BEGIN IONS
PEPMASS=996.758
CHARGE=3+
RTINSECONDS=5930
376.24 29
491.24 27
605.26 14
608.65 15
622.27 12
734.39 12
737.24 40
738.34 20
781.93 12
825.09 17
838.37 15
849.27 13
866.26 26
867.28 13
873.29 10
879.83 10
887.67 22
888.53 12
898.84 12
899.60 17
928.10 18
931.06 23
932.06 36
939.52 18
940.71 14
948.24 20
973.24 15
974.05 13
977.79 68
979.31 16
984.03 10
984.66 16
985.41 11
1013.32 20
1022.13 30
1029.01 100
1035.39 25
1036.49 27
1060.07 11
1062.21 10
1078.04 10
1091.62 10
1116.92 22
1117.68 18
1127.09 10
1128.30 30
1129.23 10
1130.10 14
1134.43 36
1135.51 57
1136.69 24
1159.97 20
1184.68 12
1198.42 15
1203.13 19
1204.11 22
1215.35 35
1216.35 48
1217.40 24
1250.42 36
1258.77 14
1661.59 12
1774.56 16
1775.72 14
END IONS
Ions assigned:
- y1, 376.24
- y2, 491.24
- y3, 622.27
- y4, 737.24
- y5, 866.26
- y6, 1013.32
- y8, 1215.35
- y14++, 977.79
- b3, 605.26
- b4, 734.39
- b5, 849.27
- b7, 1035.39
- b8, 1134.43
- b14++, 931.06
- y8-NH3, 1198.42
- b12-H3PO4++, 781.93
- b13-H3PO4++, 838.37
- b15-H3PO4++, 939.52
- b15-H2O++, 979.31
- y7 or y17++, 1128.30
- y4 isotope, 738.34
- y5 isotope, 867.28
Possible sequences: {"[+229.1629]-EFVEDGEVDES[+79.9663]DISDFEDMDK[+229.1629]": "confident, 98%"}
Elemental formula: C118[13C]8H189N24[15N]2O53PS
Matched intensity: 38%
Bond coverage: 13 of 20
From protein: Protein MAK16 homolog (MAK16, Q9BXY0)
Species: Homo sapiens
Measured neutral mass: 2987.252 Da
Stretches of unproven order: E1-V3, G6-E7, D9-I13

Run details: Source species: Homo sapiens. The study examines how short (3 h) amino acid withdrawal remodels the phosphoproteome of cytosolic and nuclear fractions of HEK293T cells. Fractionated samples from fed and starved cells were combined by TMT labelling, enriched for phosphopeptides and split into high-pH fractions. The sample: strain: HEK293T; material: cells; extract: phosphopeptide enrichment (Fe-NTA); fraction: 2. Protease: trypsin. Acquired on Orbitrap Fusion Lumos with CID. Expect fragment mass errors of up to 0.5 m/z.